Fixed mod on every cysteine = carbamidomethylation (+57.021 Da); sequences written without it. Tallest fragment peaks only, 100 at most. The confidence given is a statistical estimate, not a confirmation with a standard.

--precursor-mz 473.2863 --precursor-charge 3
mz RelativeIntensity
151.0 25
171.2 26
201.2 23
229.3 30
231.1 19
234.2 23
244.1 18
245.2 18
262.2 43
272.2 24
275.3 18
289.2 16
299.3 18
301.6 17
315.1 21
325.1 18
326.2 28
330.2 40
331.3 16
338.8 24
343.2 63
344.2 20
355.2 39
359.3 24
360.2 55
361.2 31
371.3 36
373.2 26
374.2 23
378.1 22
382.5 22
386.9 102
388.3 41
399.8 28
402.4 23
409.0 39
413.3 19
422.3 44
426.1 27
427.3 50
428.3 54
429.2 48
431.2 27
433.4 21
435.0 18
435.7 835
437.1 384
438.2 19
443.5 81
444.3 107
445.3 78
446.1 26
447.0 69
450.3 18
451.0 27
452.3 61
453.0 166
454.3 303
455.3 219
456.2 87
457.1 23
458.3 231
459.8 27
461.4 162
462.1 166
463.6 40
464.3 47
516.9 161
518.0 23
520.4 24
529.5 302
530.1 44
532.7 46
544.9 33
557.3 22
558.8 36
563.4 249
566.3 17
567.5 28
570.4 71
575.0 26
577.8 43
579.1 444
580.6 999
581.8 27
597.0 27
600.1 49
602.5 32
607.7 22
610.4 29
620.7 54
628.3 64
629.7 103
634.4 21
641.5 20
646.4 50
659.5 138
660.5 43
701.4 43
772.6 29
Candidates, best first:
1. CTVLTALGTILKK	0.99
Formula: C63H116N16O18S; Theoretical neutral mass: 1416.8374 Da; Intensity explained: 20%; Cleavages seen: 7 of 12; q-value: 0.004; Protein's organism: Mus musculus; Stretches of unproven order: L4-A6, T9-I10, L11-K13
Peaks accounted for: 262.2 b2, 386.9 y7^2+, 388.3 y3, 529.5 y10^2+, 563.4 b11-18^2+, 579.1 y11^2+, 602.5 y5, 629.7 y12^2+, 646.4 b6, 659.5 y6, 660.5 y6 13C, 772.6 y7

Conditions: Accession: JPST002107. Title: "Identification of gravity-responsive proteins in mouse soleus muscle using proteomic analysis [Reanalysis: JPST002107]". Species: Mus musculus. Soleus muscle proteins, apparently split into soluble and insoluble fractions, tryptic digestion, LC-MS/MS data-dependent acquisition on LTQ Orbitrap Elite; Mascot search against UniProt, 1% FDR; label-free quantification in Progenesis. The protein sample was treated with trypsin for digestion. For these measurements the instrument was LTQ Orbitrap Elite and fragmentation was done by CID. Fragments were measured at unit resolution, so match them within 0.5 m/z.